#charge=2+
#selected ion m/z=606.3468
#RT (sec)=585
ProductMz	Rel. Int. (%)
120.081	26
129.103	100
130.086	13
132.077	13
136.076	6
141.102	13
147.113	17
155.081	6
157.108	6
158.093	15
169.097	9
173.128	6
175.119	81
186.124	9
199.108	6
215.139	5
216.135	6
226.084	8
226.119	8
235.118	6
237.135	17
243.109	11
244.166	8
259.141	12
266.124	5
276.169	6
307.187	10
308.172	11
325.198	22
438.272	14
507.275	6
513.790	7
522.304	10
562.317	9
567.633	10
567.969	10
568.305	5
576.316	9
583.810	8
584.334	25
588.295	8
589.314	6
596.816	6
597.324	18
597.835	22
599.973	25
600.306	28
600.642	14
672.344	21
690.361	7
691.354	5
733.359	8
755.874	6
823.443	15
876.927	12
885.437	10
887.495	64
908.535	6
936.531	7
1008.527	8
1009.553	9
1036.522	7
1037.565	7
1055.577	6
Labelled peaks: [(175.12, "y1+ +R"), (276.17, "y2+ +T"), (887.50, "y8+"), (522.30, "y9++ +R"), (169.10, "b2+ +AP"), (325.20, "b3+ +R"), (823.44, "b8+"), (936.53, "b9+ +L"), (1037.57, "b10+ +T"), (157.11, "y1-H2O+"), (158.09, "y1-NH3+"), (259.14, "y2-NH3+"), (513.79, "y9-NH3++"), (562.32, "y10-NH3++"), (307.19, "b3-H2O+"), (308.17, "b3-NH3+"), (576.32, "b6-H2O+"), (141.10, "a2+"), (908.54, "a9+"), (597.84, "precursor-NH3++")]
Match: APRPTATQLTR (0.99)
Theoretical neutral mass: 1210.6782 Da; Matched intensity: 38%; Protein match: Mitochondrial glutamate carrier 1 (SLC25A22, Q9H936); Residues: 165-175; Peptide ends: one end was not made by the enzyme; Stretches of unproven order: A1-P2, P4-Q8

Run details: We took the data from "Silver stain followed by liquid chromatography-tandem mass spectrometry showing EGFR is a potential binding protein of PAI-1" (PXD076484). Sampled organism(s): Homo sapiens. Recorded for this sample: strain: Panc-1; material: pancreatic ductal adenocarcinoma cells; treatment: pull-down with bait Flag-PAI-1; extract: anti-Flag immunoprecipitate. The digesting enzyme was trypsin. Fragmentation was carried out by HCD, with Q Exactive Plus as the instrument.